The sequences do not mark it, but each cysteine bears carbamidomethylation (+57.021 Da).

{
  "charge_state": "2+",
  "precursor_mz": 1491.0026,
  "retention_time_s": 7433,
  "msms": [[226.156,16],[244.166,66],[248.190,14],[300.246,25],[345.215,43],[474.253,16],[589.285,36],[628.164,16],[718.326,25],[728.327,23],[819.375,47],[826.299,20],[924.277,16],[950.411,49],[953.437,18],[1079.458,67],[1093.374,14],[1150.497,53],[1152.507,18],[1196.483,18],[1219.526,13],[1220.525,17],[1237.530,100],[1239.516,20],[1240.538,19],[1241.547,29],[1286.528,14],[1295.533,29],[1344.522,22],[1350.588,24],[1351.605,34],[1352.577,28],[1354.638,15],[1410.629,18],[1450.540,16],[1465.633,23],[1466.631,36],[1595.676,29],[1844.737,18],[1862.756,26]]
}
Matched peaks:
244.166	y2 +PK
345.215	y3 +T
474.253	y4 +E
589.285	y5 +D
718.326	y6 +E
819.375	y7 +T
950.411	y8 +M
1079.458	y9 +E
1150.497	y10 +A
1237.530	y11 +S
1465.633	y13 +DL
924.277	b7
226.156	y2-H2O
1219.526	y11-H2O
826.299	b7-H3PO4
1220.525	y11-H2O isotope
1466.631	y13 isotope
Peptide: VVFS[Phospho]S[Phospho]DES[Phospho]S[Phospho]EEDLSAEMTEDETPK 0.90
Mods: phosphorylation on S4, phosphorylation on S5, phosphorylation on S8 and phosphorylation on S9
Calculated mass: 2979.9824 Da
Precursor mass error: +2.8 ppm
Explained intensity: 57%
Protein match: Condensin complex subunit 1 (NCAPD2, Q15021)
Residues: 1363-1386
Stretches of unproven order: V1-E7, S8-E11, D12-L13, P23-K24

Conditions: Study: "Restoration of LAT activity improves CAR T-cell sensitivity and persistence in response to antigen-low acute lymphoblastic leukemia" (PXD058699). The biological material was derived from Homo sapiens. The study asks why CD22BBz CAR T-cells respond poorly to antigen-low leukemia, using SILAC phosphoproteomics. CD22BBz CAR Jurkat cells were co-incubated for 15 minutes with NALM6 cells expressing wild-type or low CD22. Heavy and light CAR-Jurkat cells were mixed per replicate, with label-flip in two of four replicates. Sample conditions: strain: Jurkat (CD22BBz CAR clone) co-incubated with NALM6; material: cells; time: 15 min co-incubation; extract: phosphopeptides (TiO2 and Fe-NTA enrichment); fraction: high pH fraction 5. The protease here was trypsin. Data were collected with HCD fragmentation on Q Exactive HF-X.